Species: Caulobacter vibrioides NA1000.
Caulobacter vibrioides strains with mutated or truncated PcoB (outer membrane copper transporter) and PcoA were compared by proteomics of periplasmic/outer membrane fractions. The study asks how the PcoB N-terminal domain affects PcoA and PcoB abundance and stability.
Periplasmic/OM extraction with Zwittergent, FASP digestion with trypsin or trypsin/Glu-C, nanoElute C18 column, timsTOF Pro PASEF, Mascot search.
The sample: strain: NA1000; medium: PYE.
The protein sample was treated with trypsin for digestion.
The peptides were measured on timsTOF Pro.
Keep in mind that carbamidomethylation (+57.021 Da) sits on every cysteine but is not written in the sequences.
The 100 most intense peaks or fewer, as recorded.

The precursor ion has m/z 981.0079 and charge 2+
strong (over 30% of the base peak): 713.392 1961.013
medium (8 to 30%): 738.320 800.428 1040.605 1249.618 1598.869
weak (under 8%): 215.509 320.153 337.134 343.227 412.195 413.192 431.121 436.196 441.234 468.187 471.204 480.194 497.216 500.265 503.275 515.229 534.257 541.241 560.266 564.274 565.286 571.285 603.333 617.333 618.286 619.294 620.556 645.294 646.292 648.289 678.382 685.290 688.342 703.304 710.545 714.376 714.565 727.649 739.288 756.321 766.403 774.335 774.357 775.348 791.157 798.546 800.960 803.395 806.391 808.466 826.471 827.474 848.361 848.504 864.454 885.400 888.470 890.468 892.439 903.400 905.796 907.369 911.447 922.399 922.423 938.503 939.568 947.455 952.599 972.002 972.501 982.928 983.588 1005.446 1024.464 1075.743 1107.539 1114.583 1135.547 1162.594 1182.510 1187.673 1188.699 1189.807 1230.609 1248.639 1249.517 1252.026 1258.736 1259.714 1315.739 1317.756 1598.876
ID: STSSPWGAFTLIPATTAPR 90%
PTMs: none | Molecular formula: C89H137N23O27 | Calculated monoisotopic mass: 1960.0054 Da | Precursor mass error: -2.1 ppm | Share of listed intensity explained: 56% | Backbone bonds with an ion: 8 of 18 | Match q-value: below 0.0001 | Measured neutral mass: 1960.001 Da | Stretches of unproven order: S1-S4, P5-W6, P13-R19
Peak labels: precursor at 1961.013 | y7 at 713.392 | y15 at 1598.869 | y10 at 1040.605 | y11 at 1187.673 | b8 at 774.335 | y9 at 939.568 | b8-H2O at 756.321 | b7 at 703.304 | precursor-H2O²⁺ at 972.002 | b7-H2O at 685.290 | b6 at 646.292 | int PWGA at 412.195 | precursor-H2O²⁺ M+1 at 972.501 | b12-H2O at 1230.609 | y13 at 1315.739 | b12 at 1248.639 | a6 at 618.286 | b11 at 1135.547 | b9-H2O at 903.400 | y12 at 1258.736 | y8 at 826.471 | y8-H2O at 808.466